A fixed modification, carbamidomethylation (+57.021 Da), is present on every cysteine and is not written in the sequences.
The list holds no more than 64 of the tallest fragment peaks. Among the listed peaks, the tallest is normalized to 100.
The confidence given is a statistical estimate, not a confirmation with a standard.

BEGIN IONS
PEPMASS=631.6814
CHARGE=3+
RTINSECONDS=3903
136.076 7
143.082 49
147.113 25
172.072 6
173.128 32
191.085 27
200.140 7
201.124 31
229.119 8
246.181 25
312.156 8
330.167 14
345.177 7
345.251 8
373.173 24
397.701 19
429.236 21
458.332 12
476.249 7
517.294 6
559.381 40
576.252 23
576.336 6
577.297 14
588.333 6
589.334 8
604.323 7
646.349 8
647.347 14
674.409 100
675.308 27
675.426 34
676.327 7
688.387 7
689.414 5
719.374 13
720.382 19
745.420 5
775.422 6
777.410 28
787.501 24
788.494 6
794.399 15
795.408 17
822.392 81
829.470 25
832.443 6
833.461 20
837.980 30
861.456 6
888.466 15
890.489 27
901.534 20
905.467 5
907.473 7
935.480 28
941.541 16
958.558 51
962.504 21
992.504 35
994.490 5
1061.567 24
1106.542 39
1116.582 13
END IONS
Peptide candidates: {"SMNSRVFIGNLN(deam)TLVVK": "very high"}
Calculated monoisotopic mass: 1892.0190 Da
Bond coverage: 12 of 16
Observed mass: 1892.022 Da
Order not shown by the fragments: S1-M2, N3-R5, V6-F7
Labelled peaks: y1 = 147.113 | int. GN = 172.072 | y3++ = 173.128 | a2 = 191.085 | int. LN(deam) = 229.119 | y2 = 246.181 | int. LN(deam)T-H2O = 312.156 | int. LN(deam)T = 330.167 | y3 = 345.251 | y4 = 458.332 | y5 = 559.381 | b5 = 576.252 | y6 = 674.409 | a7 = 794.399 | b7 = 822.392 | y15-NH3++ = 829.470 | y15++ = 837.980 | y8 = 901.534 | b8 = 935.480 | y9 = 958.558 | b9 = 992.504 | b10 = 1106.542
Probably co-isolated: SIVELMAIQEK [z=2] - b2 = 201.124 | b4 = 429.236 | y4 = 517.294 | y5 = 588.333 | y6 = 719.374

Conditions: The sample material stems from Homo sapiens. The sample: strain: U2OS; treatment: untreated; time: 0 h; extract: His10-SUMO-2 conjugate purification (denaturing). How were the ions fragmented? By HCD.